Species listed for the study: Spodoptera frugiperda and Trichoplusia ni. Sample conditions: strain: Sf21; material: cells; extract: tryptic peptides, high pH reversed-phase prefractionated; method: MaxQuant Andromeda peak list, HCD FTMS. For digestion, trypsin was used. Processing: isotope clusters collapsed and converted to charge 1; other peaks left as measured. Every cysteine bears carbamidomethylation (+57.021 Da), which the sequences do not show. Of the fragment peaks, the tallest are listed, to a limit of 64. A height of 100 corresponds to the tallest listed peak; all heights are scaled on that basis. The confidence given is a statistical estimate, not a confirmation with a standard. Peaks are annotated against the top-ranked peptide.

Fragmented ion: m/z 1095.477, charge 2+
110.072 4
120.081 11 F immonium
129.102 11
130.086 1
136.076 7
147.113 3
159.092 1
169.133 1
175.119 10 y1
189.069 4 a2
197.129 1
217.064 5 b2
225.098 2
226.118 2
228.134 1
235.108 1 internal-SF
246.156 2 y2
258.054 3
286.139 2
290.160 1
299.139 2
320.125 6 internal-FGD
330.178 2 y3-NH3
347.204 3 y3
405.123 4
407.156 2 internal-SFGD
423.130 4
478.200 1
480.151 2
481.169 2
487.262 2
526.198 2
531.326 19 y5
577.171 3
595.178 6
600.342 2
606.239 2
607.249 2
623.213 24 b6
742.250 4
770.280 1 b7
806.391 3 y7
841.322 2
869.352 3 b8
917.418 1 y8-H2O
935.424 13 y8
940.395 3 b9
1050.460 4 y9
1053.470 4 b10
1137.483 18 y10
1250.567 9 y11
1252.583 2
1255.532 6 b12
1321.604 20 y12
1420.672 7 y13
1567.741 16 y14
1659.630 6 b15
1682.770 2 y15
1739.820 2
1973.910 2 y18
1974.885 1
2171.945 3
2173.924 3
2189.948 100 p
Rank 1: M(ox)S(-h2o)SFGDFVAISDECDAITAR
ID confidence: 0.65
Next best: M(ox)SSFGD(-h2o)FVAISDECDAITAR (0.15); M(ox)SS(-h2o)FGDFVAISDECDAITAR (0.10)
The peaks do not settle the modification site.